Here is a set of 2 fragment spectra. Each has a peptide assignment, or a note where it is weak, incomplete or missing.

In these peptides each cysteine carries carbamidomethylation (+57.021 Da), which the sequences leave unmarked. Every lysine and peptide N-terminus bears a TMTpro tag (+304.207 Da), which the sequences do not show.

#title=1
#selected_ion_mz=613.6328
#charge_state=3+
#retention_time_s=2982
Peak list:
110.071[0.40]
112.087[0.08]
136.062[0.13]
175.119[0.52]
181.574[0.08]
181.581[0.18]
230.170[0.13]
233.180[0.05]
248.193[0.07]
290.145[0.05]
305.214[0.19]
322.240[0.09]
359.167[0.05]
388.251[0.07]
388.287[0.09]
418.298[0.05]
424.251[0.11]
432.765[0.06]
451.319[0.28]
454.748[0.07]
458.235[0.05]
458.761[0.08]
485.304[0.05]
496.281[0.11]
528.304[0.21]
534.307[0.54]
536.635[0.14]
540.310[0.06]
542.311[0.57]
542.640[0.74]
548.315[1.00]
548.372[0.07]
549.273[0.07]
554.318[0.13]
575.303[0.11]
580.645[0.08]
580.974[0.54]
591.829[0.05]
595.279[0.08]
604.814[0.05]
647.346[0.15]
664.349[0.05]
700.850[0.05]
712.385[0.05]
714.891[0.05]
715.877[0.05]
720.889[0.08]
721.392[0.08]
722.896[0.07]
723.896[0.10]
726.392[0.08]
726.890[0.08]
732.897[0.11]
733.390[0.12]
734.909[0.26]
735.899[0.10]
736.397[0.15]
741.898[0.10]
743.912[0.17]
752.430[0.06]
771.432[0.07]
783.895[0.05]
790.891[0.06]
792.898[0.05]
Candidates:
#1 LGRSES(ph)LRVS(ph)DR, probability 0.80
#2 LGRS(ph)ESLRVS(ph)DR, probability 0.20
Observed mass: 1837.877 Da
Fragment matches under the best match:
  175.119 y1
  290.145 y2
  418.298 b1
  424.251 b5 2+
  359.167 y3-H3PO4
  458.235 y4-H3PO4
  458.761 b6-H3PO4 2+
  726.392 b10-H3PO4 2+
  783.895 b11-H3PO4 2+
  580.974 precursor-H3PO4 3+
  112.087 immonium R-NH3
  305.214 cleaved tag
  726.890 b10-H3PO4 2+ isotope

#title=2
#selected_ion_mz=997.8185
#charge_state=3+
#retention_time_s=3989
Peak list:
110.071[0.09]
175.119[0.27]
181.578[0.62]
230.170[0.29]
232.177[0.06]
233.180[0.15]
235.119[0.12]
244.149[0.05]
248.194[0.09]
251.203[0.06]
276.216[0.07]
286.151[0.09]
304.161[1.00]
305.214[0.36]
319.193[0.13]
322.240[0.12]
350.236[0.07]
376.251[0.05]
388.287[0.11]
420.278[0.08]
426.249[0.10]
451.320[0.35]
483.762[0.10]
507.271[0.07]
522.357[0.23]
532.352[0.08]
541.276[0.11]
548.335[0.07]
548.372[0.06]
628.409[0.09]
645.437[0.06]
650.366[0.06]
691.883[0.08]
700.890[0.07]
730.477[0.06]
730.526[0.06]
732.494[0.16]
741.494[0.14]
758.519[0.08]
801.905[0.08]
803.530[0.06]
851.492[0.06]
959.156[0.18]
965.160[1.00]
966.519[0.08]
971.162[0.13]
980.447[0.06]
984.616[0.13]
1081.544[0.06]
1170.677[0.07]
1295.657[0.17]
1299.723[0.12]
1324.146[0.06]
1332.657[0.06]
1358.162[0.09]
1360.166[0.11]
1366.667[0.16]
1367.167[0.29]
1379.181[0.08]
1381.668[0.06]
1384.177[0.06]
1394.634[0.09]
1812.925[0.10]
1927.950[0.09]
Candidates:
#1 ARLLPEGEETVES(ph)DDDKDER, probability 0.80
#2 ARLLPEGEET(ph)VESDDDKDER, probability 0.20
Protein's organism: Mus musculus
Observed mass: 2990.434 Da
Fragment matches under the best match:
  175.119 y1
  304.161 y2
  851.492 y4
  426.249 y4 2+
  966.519 y5
  483.762 y5 2+
  1081.544 y6
  541.276 y6 2+
  376.251 b1
  532.352 b2
  645.437 b3
  758.519 b4
  984.616 b6
  1170.677 b8
  1299.723 b9
  650.366 b9 2+
  700.890 b10 2+
  286.151 y2-H2O
  1394.634 y9-H3PO4
  628.409 b3-NH3
  741.494 b4-NH3
  691.883 b10-H2O 2+
  1812.925 b14-H3PO4
  1927.950 b15-H3PO4
  1295.657 b18-H3PO4 2+
  730.526 a4
  965.160 precursor-H3PO4 3+
  548.335 int. DK
  305.214 cleaved tag

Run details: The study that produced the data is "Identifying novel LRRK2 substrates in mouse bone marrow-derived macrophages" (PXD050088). Origin (species): Mus musculus. Experimental condition: material: bone marrow-derived macrophages. Proteolysis: trypsin. Instrument: Orbitrap Eclipse, HCD.